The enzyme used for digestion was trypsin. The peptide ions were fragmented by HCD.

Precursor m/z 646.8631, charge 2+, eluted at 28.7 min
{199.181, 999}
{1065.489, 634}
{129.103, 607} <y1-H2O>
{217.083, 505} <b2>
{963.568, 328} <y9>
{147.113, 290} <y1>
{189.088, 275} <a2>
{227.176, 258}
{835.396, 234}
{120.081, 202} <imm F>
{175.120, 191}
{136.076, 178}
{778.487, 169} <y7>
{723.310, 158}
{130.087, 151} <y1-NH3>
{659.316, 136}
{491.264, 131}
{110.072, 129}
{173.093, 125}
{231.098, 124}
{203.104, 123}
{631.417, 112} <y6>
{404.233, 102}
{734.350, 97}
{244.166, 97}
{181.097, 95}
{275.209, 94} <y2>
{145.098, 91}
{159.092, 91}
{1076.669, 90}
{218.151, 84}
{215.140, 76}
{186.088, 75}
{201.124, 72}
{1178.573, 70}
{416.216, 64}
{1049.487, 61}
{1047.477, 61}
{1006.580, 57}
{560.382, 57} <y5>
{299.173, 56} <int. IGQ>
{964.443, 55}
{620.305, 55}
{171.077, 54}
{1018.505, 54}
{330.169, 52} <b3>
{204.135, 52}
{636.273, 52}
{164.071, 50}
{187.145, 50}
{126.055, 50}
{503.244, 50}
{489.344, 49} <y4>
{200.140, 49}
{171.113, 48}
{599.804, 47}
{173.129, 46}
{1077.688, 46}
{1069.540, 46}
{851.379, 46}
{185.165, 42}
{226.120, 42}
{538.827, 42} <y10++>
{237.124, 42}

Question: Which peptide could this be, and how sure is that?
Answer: SEIGQFAATIKK
Probability: 99%
Likely interfering peptide: IITETNESWAK [z=2] - y2 218.151, b2 227.176, y3 404.233, y4 491.264, y5 620.305, y6 734.350, y7 835.396, y8 964.443, y9 1065.489, y10 1178.573